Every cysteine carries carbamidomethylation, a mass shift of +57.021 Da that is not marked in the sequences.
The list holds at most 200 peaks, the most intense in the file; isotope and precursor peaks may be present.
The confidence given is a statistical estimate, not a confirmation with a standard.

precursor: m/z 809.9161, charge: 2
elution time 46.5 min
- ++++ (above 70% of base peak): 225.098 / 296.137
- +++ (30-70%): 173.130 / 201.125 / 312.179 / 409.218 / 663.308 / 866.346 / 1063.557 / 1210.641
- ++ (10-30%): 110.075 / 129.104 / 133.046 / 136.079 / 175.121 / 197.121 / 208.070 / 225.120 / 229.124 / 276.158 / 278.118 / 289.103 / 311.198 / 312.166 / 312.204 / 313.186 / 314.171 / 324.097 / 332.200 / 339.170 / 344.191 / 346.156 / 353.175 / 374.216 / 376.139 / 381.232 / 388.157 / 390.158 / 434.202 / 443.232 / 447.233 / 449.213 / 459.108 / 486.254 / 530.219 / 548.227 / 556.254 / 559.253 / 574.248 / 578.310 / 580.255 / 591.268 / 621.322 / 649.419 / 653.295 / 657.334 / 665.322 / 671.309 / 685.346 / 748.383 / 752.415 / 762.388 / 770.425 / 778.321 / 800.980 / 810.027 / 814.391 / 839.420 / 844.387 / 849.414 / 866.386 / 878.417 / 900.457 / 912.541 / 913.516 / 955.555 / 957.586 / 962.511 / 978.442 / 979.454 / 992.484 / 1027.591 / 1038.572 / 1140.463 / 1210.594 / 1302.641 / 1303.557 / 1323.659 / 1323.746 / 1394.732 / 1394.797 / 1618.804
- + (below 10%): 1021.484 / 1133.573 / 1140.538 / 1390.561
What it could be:
- SHAIFTISVCQVEK	99%
Molecular formula: C71H115N19O22S
Monoisotopic mass: 1617.8185 Da
From protein: Kinesin-like protein KIF27 (Kif27, Q7M6Z4)
Protein's organism: Mus musculus
Measured neutral mass: 1617.818 Da
Residues whose order the peaks leave open: S1-H2, C10-V12, E13-K14
Fragment matches: 296.137: b3; 225.098: b2; 663.308: y5; 409.218: b4; 1063.557: y9; 1394.732: y12; 276.158: y2; 849.414: y7; 657.334: b6; 486.254: y4-NH3; 962.511: y8; 752.415: b7-H2O; 762.388: y6; 770.425: b7; 1210.594: y10

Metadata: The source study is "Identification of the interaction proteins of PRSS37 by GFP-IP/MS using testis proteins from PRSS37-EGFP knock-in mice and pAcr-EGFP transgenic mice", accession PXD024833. Sample organism: Mus musculus. Testis lysates immunoprecipitated with anti-GFP mAb magnetic beads; SDS elution, TCA precipitation, reduction/alkylation, trypsin digestion; nanoLC C18 90 min gradient on TripleTOF 5600, IDA mode. Sample details: material: testis; genotype: PRSS37-EGFP knock-in heterozygous; extract: anti-GFP immunoprecipitation. Digestion of the proteins employed trypsin. Recorded on TripleTOF 5600.